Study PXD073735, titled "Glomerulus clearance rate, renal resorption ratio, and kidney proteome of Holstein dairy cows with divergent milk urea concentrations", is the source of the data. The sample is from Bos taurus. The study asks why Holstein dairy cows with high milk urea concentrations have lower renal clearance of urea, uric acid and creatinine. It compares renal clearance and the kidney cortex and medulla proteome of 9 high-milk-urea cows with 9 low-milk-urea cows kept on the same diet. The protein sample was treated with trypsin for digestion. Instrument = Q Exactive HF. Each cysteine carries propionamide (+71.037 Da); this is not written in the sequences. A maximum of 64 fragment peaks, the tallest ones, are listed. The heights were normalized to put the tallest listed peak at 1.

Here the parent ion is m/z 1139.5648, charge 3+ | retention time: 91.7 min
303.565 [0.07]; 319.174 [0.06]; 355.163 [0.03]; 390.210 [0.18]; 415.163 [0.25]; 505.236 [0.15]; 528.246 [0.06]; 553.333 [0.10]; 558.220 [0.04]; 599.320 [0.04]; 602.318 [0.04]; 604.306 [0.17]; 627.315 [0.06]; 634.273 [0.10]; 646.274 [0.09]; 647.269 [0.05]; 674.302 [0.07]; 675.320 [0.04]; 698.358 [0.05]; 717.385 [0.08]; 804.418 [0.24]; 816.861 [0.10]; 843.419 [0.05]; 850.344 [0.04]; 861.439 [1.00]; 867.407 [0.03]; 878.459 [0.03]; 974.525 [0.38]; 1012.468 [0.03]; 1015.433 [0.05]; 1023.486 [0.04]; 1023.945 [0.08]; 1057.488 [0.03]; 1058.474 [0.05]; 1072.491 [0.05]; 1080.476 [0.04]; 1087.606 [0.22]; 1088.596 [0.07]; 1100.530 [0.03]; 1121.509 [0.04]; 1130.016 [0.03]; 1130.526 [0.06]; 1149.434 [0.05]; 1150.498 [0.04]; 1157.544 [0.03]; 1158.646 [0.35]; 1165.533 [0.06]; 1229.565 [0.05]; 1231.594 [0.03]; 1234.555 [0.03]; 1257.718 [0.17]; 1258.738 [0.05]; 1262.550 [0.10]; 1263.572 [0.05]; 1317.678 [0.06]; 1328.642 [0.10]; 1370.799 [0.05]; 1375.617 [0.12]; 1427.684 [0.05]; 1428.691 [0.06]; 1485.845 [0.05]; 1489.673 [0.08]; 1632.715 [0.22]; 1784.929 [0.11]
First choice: DQDFHSGTFGGILNE[+14.0157]PMADLVALLGSLVDASGR (90%)
Chemical formula: C149H234N40O50S; Theoretical neutral mass: 3415.6718 Da; Explained intensity: 73%; Bonds covered: 17 of 32; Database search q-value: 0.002; Source protein: Carnosine dipeptidase 1 (CNDP1, F1MWP9); Taxon: Bos taurus; Precursor neutral mass: 3415.673 Da
Peak labels: [(861.44, "y9"), (974.53, "y10"), (1158.65, "y12"), (415.16, "PMAD internal"), (804.42, "y8"), (1632.72, "b15"), (1087.61, "y11"), (390.21, "y4"), (604.31, "y6"), (1257.72, "y13"), (505.24, "y5"), (1375.62, "b13"), (1784.93, "y18"), (1262.55, "b12"), (816.86, "b15(2+)"), (1489.67, "b14"), (717.39, "y7"), (1023.95, "b19(2+)"), (1130.53, "b21(2+) M+1"), (627.32, "PMADLV internal"), (528.25, "PMADL internal"), (319.17, "y3"), (1165.53, "b22(2+)"), (1370.80, "y14"), (843.42, "y9-H2O"), (1485.85, "y15"), (1015.43, "b19-NH3(2+)"), (1121.51, "b21-NH3(2+)"), (1080.48, "b20(2+)"), (1130.02, "b21(2+)"), (355.16, "NE[+14.0157]P internal")]